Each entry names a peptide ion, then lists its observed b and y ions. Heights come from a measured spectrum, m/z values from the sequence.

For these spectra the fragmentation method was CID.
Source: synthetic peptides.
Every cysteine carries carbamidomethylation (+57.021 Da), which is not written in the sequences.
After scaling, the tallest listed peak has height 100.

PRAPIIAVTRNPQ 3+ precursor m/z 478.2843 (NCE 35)
147.076 | 4 y1
244.129 | 20 y2
254.161 | 1 b2
308.164 | 6 y5^2
325.198 | 15 b3
358.172 | 32 y3
360.232 | 68 b7^2
393.217 | 22 y7^2
409.766 | 54 b8^2
422.251 | 1 b4
449.759 | 12 y8^2
460.290 | 48 b9^2
514.273 | 29 y4
535.335 | 17 b5
538.340 | 22 b10^2
595.362 | 100 b11^2
615.321 | 80 y5
643.888 | 16 b12^2
648.419 | 23 b6
714.389 | 20 y6
719.456 | 36 b7
785.426 | 8 y7
818.525 | 3 b8

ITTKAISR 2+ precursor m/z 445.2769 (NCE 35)
175.119 | 9 y1
215.139 | 22 b2
258.163 | 3 b5^2
262.151 | 10 y2
287.687 | 5 y5^2
316.187 | 4 b3
338.211 | 74 y6^2
358.221 | 2 b7^2
375.235 | 26 y3
388.735 | 100 y7^2
515.319 | 7 b5
574.367 | 28 y5
628.403 | 5 b6
675.415 | 69 y6
715.435 | 3 b7
776.462 | 9 y7

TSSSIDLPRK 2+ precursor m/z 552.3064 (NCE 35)
189.087 | 5 b2
303.214 | 1 y2
363.151 | 2 b4
371.235 | 3 y6^2
400.267 | 31 y3
414.751 | 9 y7^2
458.267 | 44 y8^2
476.235 | 4 b5
479.254 | 4 b9^2
501.783 | 13 y9^2
513.351 | 100 y4
591.262 | 34 b6
628.378 | 62 y5
704.346 | 3 b7
741.462 | 17 y6
828.494 | 14 y7
915.526 | 16 y8
957.500 | 5 b9

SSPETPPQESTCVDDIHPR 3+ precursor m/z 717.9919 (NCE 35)
825.881 | 100 y14^2
876.404 | 33 y15^2
989.452 | 42 y17^2

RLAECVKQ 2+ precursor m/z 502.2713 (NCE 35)
147.076 | 8 y1
270.192 | 2 b2
275.171 | 13 y2
341.230 | 4 b3
374.240 | 3 y3
424.221 | 31 y7^2
429.237 | 1 b7^2
470.272 | 18 b4
534.270 | 7 y4
630.303 | 23 b5
663.313 | 1 y5
729.371 | 100 b6
847.434 | 2 y7
857.466 | 69 b7

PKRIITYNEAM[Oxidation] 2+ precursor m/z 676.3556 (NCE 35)
226.155 | 1 b2
237.090 | 5 y2
366.133 | 1 y3
382.256 | 4 b3
436.771 | 1 b7^2
480.176 | 9 y4
493.793 | 2 b8^2
495.340 | 6 b4
558.314 | 23 b9^2
563.782 | 3 y9^2
593.833 | 100 b10^2
608.424 | 30 b5
627.829 | 11 y10^2
643.239 | 10 y5
709.472 | 4 b6
744.287 | 11 y6
857.371 | 3 y7
872.535 | 18 b7
970.455 | 3 y8
986.578 | 11 b8
1115.621 | 15 b9
1126.556 | 3 y9
1186.658 | 17 b10

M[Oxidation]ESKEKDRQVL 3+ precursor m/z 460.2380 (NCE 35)
277.085 | 10 b2
375.179 | 10 b6^2
379.730 | 20 y6^2
432.692 | 75 b7^2
444.251 | 10 y7^2
508.298 | 10 y8^2
515.330 | 20 y4
551.814 | 100 y9^2
574.772 | 15 b9^2
616.336 | 30 y10^2
621.255 | 25 b5
624.306 | 50 b10^2
630.357 | 20 y5

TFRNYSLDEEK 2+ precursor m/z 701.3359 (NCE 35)
276.155 | 12 y2
317.158 | 2 y5^2
360.674 | 5 y6^2
385.185 | 6 b6^2
405.198 | 20 y3
441.727 | 6 b7^2
442.206 | 16 y7^2
499.227 | 8 y8^2
519.267 | 5 b4
520.225 | 23 y4
577.278 | 5 y9^2
628.283 | 5 b10^2
633.309 | 9 y5
682.331 | 25 b5
720.341 | 8 y6
769.363 | 9 b6
882.447 | 33 b7
883.404 | 11 y7
997.447 | 100 y8
1126.516 | 45 b9
1255.559 | 45 b10

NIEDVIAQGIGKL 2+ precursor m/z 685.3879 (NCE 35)
228.134 | 10 b2
260.197 | 9 y2
317.218 | 39 y3
343.713 | 1 y7^2
357.177 | 10 b3
430.302 | 9 y4
472.204 | 13 b4
487.324 | 43 y5
571.272 | 90 b5
571.824 | 24 y11^2
615.382 | 18 y6
619.841 | 46 b12^2
628.366 | 6 y12^2
755.393 | 27 b7
799.504 | 36 y8
883.452 | 52 b8
898.572 | 9 y9
940.473 | 15 b9
1013.599 | 19 y10
1053.557 | 100 b10
1110.579 | 28 b11
1142.642 | 40 y11
1238.674 | 4 b12

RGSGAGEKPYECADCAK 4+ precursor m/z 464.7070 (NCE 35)
215.114 | 4 b5^2
243.625 | 4 b6^2
247.107 | 2 y4^2
282.626 | 8 y5^2
308.146 | 7 b7^2
358.183 | 12 b4
362.641 | 55 y6^2
372.193 | 8 b8^2
378.181 | 78 y3
420.720 | 2 b9^2
427.163 | 5 y7^2
429.220 | 19 b5
431.528 | 68 b12^3
455.207 | 11 b13^3
476.536 | 16 y12^3
486.242 | 3 b6
493.208 | 59 y4
500.215 | 2 y13^3
502.251 | 36 b10^2
519.222 | 2 y14^3
546.893 | 6 b15^3
548.233 | 2 y15^3
557.221 | 2 y9^2
564.245 | 64 y5
566.773 | 100 b11^2
570.572 | 2 b16^3
615.284 | 7 b7
621.268 | 10 y10^2
646.788 | 32 b12^2
682.307 | 4 b13^2
685.789 | 5 y11^2
714.300 | 18 y12^2
724.275 | 29 y6

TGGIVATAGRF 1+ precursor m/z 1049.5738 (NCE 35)
379.209 | 7 y3
450.246 | 7 y4
499.287 | 7 b6
551.294 | 7 y5
600.335 | 3 b7
622.331 | 10 y6
671.372 | 7 b8
721.399 | 7 y7
728.394 | 3 b9
834.483 | 3 y8
884.495 | 100 b10
891.505 | 17 y9
948.526 | 10 y10